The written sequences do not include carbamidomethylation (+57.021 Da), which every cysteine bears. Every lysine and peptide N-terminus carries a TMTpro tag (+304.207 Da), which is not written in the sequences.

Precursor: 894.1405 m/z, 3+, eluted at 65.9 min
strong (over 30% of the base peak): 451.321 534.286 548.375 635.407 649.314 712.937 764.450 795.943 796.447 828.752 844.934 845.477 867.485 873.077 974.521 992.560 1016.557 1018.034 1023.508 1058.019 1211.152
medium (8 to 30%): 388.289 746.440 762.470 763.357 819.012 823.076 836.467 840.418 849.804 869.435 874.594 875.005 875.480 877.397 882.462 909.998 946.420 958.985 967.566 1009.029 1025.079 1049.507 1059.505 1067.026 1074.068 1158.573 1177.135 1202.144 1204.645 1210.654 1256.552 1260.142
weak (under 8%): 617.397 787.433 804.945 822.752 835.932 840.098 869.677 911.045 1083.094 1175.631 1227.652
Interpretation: NDDNNS(ph)IVKVEESPK [very strong]
Formula: C93[13C]21H190N23[15N]6O41P
Calculated mass: 2679.3938 Da
Intensity explained: 72%
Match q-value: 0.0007
Source protein: P-type sodium-transporting ATPase4 (ATP4, A0A143ZZK9)
Order not fixed by the main ion series: N1-D2, V10-E11
Fragment assignments: [(548.375, "y2"), (845.477, "b10-H3PO4++"), (635.407, "y3"), (796.447, "b9-H3PO4++ M+1"), (649.314, "b3"), (712.937, "y7++"), (992.560, "y6"), (844.934, "b9++"), (795.943, "b9-H3PO4++"), (1058.019, "b13-H2O++"), (1018.034, "b13-H3PO4++"), (451.321, "y1"), (974.521, "b12-H3PO4++"), (764.450, "y4"), (534.286, "b2"), (1023.508, "b12++"), (1016.557, "y12++"), (819.012, "y9++"), (946.420, "b6-H3PO4"), (967.566, "y12-H3PO4++"), (762.470, "y8++"), (875.480, "y5-H2O"), (909.998, "b11-H3PO4++"), (1025.079, "y13-H3PO4++"), (1059.505, "b7-H3PO4"), (958.985, "b11++"), (1074.068, "y13++"), (1256.552, "b8"), (1158.573, "b8-H3PO4"), (1067.026, "b13++"), (877.397, "b5"), (763.357, "b4"), (746.440, "y4-H2O"), (617.397, "y3-H2O"), (835.932, "b9-H2O++")]

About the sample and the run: The material is from Plasmodium falciparum 3D7. Recorded for this sample: strain: 3D7; material: schizonts; treatment: compound 2 for 2 h then washout for 15 min; extract: phosphopeptides (SMOAC TiO2 and Fe-NTA), high pH reversed-phase fraction; tmt mix: PKG-GFP control, pkg T695A and pkg T695E lines (rapamycin treated), 3 biological x 2 technical replicates; fraction: 4. Digest: trypsin. Note that the data were acquired on Orbitrap Eclipse with CID fragmentation.